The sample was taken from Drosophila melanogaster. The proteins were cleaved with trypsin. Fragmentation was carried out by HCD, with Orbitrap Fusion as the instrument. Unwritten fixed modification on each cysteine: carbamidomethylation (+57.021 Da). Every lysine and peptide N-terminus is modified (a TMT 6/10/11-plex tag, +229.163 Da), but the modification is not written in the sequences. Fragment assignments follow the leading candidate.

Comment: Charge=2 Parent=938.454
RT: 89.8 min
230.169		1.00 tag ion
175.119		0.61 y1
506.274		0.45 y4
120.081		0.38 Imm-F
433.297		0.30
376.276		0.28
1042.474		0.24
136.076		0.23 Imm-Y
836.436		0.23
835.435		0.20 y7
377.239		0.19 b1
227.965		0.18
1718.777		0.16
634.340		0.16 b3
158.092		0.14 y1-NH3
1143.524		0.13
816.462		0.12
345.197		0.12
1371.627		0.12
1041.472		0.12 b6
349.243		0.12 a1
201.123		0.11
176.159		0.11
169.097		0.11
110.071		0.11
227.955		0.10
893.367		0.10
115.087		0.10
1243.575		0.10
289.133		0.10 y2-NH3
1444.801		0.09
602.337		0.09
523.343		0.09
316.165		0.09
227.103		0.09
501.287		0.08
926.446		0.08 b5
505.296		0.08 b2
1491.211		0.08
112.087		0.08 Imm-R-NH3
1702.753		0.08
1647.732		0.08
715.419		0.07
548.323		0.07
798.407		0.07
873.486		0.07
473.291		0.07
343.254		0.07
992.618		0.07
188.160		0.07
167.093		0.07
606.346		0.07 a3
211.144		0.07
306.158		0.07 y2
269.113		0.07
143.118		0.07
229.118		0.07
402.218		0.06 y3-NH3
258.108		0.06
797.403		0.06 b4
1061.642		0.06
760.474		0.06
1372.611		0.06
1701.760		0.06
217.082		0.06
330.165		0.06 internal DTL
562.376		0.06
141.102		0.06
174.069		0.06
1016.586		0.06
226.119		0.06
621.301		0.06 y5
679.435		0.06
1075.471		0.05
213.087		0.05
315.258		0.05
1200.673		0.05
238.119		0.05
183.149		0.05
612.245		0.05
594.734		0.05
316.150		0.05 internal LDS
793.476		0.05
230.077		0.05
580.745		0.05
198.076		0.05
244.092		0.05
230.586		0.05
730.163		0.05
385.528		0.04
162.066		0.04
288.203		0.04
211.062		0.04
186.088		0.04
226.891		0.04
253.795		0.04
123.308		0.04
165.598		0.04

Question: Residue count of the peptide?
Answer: Peptide length = 13 residues.

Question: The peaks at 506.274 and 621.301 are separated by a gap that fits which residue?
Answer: The gap amounts to 115.027; the matching residue is aspartate (D) at residue mass 115.027.

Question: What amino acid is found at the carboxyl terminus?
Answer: R, arginine.

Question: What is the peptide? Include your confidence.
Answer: FQEYEDTLDSIMR
Certainty: 99%

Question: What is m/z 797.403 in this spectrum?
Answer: Identity of m/z 797.403: b4 - the first 4 residues (FQEY), charge 1+.